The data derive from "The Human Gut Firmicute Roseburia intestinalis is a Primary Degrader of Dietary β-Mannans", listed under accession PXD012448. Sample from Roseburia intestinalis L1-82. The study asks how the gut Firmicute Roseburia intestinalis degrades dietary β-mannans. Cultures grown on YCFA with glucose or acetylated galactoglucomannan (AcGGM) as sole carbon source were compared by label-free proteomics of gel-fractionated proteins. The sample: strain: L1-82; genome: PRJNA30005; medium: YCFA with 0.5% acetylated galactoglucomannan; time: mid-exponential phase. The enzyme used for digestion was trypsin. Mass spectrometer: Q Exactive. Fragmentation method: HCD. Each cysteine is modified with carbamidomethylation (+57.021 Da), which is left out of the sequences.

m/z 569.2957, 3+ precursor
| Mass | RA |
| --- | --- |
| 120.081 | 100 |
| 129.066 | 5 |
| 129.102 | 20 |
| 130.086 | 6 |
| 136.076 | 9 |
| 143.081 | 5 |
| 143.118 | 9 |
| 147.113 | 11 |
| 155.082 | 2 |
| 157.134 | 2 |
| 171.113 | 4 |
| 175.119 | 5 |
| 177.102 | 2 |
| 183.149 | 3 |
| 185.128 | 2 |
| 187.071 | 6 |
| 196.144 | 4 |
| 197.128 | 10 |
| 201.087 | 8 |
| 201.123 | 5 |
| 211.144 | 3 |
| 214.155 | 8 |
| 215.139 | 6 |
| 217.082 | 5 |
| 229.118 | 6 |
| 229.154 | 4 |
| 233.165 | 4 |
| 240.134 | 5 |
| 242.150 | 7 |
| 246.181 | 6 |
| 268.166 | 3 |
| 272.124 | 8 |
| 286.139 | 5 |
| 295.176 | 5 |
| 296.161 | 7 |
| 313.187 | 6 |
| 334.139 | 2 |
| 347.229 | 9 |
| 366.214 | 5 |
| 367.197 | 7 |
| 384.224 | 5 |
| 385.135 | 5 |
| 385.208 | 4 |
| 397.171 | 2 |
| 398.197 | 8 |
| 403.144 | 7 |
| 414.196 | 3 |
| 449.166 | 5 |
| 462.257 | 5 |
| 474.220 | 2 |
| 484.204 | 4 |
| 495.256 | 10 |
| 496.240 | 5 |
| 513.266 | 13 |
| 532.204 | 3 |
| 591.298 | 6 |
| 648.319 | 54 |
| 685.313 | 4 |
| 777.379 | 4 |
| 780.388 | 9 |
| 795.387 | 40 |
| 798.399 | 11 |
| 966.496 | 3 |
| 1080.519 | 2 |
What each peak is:
| m/z | ion |
|---|---|
| 120.081 | Imm-F |
| 129.102 | y1-H2O+ |
| 130.086 | y1-NH3+ |
| 143.081 | int(AA) |
| 143.118 | int(GL-CO) |
| 147.113 | y1+ |
| 157.134 | int(IA-CO) |
| 171.113 | int(GL) |
| 185.128 | int(IA) |
| 187.071 | int(GE) |
| 201.087 | int(AE) |
| 201.123 | int(TV) |
| 214.155 | a2+ |
| 217.082 | int(DT) |
| 229.118 | int(ID) |
| 229.154 | y2-NH3+ |
| 242.150 | b2+ |
| 246.181 | y2+ |
| 272.124 | int(AAE) |
| 286.139 | int(IDG) |
| 295.176 | b3-H2O+ |
| 296.161 | b3-NH3+ |
| 313.187 | b3+ |
| 334.139 | int(FGE) |
| 347.229 | y3+ |
| 366.214 | b4-H2O+ |
| 367.197 | b4-NH3+ |
| 384.224 | b4+ |
| 385.208 | int(IAAE) |
| 398.197 | y7++ |
| 403.144 | int(GEDT) |
| 449.166 | int(FGED) |
| 462.257 | y4+ |
| 495.256 | b5-H2O+ |
| 496.240 | b5-NH3+ |
| 513.266 | b5+ |
| 591.298 | y5+ |
| 648.319 | y6+ |
| 777.379 | y7-H2O+ |
| 780.388 | b8-H2O+ |
| 795.387 | y7+ |
| 798.399 | b8+ |
| 1080.519 | y10+ |
Top hit: QIAAEIDGLFGEDTVK 0.99
Modifications: none
Monoisotopic mass: 1704.8570 Da
Error: +4.8 ppm
Bond coverage: 13 of 15
Protein match: Tail assembly chaperone (RIL182_02237, C7GBZ8)
Taxon: Roseburia intestinalis
Observed mass: 1704.865 Da
Order not shown by the fragments: Q1-I2, D7-G8